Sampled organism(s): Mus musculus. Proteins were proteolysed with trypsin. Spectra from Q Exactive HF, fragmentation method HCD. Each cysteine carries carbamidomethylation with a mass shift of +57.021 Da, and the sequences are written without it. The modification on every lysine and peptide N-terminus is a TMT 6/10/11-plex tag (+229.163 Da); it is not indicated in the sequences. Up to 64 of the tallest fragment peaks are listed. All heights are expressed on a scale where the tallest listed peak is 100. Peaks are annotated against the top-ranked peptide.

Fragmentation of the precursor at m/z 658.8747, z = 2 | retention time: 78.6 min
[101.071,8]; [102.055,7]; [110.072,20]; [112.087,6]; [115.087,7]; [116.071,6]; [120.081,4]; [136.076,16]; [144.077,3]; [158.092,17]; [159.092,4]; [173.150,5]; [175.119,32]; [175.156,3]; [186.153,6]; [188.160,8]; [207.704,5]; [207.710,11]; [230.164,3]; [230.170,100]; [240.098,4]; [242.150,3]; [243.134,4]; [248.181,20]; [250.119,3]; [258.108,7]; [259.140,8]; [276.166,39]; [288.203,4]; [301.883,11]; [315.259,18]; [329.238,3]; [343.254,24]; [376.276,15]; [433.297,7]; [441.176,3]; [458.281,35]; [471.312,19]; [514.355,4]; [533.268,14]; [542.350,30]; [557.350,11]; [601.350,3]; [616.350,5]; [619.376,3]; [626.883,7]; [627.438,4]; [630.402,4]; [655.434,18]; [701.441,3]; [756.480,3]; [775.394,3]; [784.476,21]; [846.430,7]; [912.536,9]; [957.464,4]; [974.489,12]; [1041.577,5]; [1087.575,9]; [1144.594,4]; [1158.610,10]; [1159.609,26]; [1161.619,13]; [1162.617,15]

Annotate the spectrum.
175.119 [y1 +R] | 276.166 [y2 +T] | 533.268 [y4 +QE] | 775.394 [y6 +LE] | 846.430 [y7 +A] | 974.489 [y8 +Q] | 343.254 [b1 +L] | 471.312 [b2 +Q] | 542.350 [b3 +A] | 655.434 [b4 +L] | 784.476 [b5 +E] | 912.536 [b6 +Q] | 1041.577 [b7 +E] | 158.092 [y1-NH3] | 259.140 [y2-NH3] | 957.464 [y8-NH3] | 315.259 [a1] | 514.355 [a3] | 627.438 [a4] | 756.480 [a5] | 101.071 [imm(Q)] | 102.055 [imm(E)] | 112.087 [imm(R-NH3)] | 230.170 [intact tag]

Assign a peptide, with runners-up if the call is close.
LQALEQETR [firm]